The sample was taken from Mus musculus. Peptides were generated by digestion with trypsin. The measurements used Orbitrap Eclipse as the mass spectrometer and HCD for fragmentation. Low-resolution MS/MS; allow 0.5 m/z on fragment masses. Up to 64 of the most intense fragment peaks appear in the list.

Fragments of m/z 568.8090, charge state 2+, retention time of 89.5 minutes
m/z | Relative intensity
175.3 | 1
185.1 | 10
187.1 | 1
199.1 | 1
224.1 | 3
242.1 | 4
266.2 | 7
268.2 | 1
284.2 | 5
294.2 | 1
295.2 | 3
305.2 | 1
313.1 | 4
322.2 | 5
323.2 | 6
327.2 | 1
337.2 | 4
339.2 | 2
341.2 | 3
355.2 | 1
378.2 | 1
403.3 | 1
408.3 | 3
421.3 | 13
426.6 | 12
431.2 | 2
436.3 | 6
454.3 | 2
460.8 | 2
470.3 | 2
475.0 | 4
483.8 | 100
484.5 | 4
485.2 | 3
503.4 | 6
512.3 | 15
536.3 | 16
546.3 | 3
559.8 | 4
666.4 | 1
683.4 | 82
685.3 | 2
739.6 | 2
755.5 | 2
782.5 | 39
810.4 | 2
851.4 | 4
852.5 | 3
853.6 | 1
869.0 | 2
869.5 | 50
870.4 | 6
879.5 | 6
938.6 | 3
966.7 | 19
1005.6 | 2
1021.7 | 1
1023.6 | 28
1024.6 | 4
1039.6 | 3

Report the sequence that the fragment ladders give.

With m/z 568.8090 and charge 2+, the precursor has a neutral mass of 1135.603 Da.

Series: y; read from: C-terminus; start: water plus a proton (19.018):
y2 322.2: +303.2 = a gap that may be F + R, or M(+15.99) + R (this step gives no order)
y3 421.3: +99.1 = V
y4 536.3: +115.0 = D
y5 683.4: +147.1 = F
y6 782.5: +99.1 = V
y7 869.5: +87.0 = S
y8 966.7: +97.2 = P
y9 1023.6: +56.9 = G
MH+ - last y ion: 113.0 = L/I

These singly charged ions give only part of the sequence: LGPSVFDV[gap 303.2]. L stands for leucine or isoleucine, which have the same mass.

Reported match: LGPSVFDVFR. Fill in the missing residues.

303.2 = FR (calculated 303.170)
The whole peptide comes to 1135.603 Da, against 1135.603 measured.

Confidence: 0.99
Peak labels: 322.2 [y2], 337.2 [b4-18], 421.3 [y3], 426.6 [y7-18(2+)], 436.3 [b5-18], 454.3 [b5], 483.8 [y8(2+)], 512.3 [y9(2+)], 536.3 [y4], 559.8 [precursor-18(2+)], 683.4 [y5], 782.5 [y6], 851.4 [y7-18], 869.5 [y7], 870.4 [y7 iso1], 966.7 [y8], 1023.6 [y9], 1024.6 [y9 iso1]